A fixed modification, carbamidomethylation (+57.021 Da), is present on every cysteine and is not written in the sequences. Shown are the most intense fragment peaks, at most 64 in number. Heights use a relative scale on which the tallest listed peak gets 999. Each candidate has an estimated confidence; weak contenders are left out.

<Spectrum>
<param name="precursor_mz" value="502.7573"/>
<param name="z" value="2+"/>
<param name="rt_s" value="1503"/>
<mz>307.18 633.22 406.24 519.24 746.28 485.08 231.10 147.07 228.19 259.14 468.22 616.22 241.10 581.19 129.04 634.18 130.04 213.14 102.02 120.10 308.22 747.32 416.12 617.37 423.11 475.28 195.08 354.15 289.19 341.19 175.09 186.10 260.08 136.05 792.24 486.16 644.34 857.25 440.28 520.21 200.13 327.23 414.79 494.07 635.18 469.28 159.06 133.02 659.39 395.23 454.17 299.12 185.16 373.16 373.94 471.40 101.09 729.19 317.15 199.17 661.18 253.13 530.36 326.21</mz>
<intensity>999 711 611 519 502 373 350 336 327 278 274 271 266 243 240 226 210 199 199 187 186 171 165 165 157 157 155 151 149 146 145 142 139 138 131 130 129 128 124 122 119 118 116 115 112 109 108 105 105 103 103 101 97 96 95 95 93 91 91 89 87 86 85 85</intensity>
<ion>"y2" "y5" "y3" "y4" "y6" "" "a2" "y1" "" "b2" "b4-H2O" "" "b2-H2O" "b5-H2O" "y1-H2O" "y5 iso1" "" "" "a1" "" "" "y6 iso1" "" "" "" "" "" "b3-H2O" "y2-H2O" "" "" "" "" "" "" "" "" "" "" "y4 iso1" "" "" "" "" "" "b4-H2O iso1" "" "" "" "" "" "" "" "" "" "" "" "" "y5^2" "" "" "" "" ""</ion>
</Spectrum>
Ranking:
1. EELNLVCK, 0.99
Mods: only the fixed ones
Chemical formula: C42H73N11O15S
Precursor mass error: -0.8 ppm
Intensity explained: 52%
Backbone bonds with an ion: 6 of 7
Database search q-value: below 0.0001
Organism: Homo sapiens
Measured neutral mass: 1003.500 Da
Stretches of unproven order: none

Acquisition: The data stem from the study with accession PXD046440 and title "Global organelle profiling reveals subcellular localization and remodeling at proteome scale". Species in the dataset: Homo sapiens and Human coronavirus OC43. Conditions of this sample: strain: HEK293; material: cells. The digestion used trypsin. Instrument: Orbitrap Fusion Lumos; fragmentation: HCD. Fragment tolerance: 0.5 m/z.